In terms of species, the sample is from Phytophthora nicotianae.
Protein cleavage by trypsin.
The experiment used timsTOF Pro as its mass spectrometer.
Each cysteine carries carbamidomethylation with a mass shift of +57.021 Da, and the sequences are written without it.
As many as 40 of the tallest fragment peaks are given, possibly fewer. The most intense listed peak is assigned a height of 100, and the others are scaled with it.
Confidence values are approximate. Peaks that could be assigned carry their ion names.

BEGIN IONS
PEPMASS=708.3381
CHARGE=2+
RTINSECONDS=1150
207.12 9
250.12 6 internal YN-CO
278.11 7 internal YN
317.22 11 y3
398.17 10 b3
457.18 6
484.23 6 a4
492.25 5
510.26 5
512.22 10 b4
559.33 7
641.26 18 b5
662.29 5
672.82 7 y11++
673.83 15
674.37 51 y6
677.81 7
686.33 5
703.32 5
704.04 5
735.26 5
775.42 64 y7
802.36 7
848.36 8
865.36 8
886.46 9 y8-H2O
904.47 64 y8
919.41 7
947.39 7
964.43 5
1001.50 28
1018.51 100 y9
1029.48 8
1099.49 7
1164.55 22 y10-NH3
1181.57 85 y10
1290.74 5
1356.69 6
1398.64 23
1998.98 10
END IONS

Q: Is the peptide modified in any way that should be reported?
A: Modifications to report: none.

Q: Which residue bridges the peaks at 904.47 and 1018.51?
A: Difference 114.04, in line with asparagine (N) (residue mass 114.04).

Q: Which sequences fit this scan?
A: AYYNETDEIVAK
Reliability: 99%

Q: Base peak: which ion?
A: Peak m/z 1018.51 -> y9: the last 9 residues (NETDEIVAK), charge 1+.

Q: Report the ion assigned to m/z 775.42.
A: m/z 775.42 is assigned as y7, that is, the last 7 residues (TDEIVAK), charge 1+.

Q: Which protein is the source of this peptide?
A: Triosephosphate isomerase (AM587_10011904, W2L7W1), residues 100 to 111.

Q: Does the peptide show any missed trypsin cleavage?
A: None were missed.